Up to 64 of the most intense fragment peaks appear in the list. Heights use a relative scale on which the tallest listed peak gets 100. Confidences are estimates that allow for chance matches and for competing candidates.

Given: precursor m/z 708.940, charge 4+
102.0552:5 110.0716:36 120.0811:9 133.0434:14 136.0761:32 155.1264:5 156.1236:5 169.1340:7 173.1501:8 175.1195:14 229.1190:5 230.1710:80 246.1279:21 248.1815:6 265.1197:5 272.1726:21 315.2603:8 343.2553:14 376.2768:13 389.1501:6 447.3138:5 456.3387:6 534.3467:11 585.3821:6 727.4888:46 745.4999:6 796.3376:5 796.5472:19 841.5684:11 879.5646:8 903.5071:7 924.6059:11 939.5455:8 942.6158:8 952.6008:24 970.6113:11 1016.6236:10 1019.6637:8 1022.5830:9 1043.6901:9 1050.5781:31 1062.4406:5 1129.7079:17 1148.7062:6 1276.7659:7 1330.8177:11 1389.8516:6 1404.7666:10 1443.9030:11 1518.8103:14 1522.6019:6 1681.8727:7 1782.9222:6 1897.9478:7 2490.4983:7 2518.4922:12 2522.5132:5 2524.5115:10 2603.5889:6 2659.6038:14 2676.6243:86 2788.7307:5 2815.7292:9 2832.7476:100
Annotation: 376.2768 = y1 | 447.3138 = y2 | 534.3467 = y3 | 1019.6637 = y5 | 1148.7062 = y6 | 1276.7659 = y7 | 1389.8516 = y8 | 2490.4983 = y15 | 343.2553 = b1 | 456.3387 = b2 | 585.3821 = b3 | 1043.6901 = b5 | 1330.8177 = b7 | 1443.9030 = b8 | 315.2603 = a1 | 2832.7476 = parent | 102.0552 = imm(E) | 230.1710 = whole tag
Possible identities:
1) [TMT6plex]-LLETK[TMT6plex]WTLLQEQK[TMT6plex]SAK[TMT6plex] [fairly confident, 90%]
Mods: a TMT 6/10/11-plex tag on the N-terminus, a TMT 6/10/11-plex tag on K5, a TMT 6/10/11-plex tag on K13 and a TMT 6/10/11-plex tag on K16
Elemental formula: C119[13C]16H226N26[15N]4O34
Monoisotopic mass: 2831.7296 Da
Share of listed intensity explained: 33%
Bond coverage: 12 of 15
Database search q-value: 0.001
From protein: Keratin, type II cytoskeletal 7 (KRT7, P08729)
Residues: 118-133
Taxon: Homo sapiens
Observed mass: 2831.731 Da
Residues the ladder does not order: T4-K5, W6-T7, Q12-K13

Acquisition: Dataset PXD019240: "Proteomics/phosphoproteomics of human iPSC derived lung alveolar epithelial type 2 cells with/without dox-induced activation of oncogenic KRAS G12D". The sample is from Homo sapiens. Experimental condition: strain: iPSC line with NKX2-1 GFP and SFTPC tdTomato reporters; material: iPSC-derived alveolar epithelial type 2 cells; genotype: doxycycline-inducible KRAS G12D in AAVS1; extract: whole proteome; tmt mix: doxycycline vs vehicle. Peptides were produced with trypsin as the protease. MS/MS acquired on Q Exactive HF-X. The peak lists were processed by MaxQuant, which moves fragments of known charge to their 1+ m/z.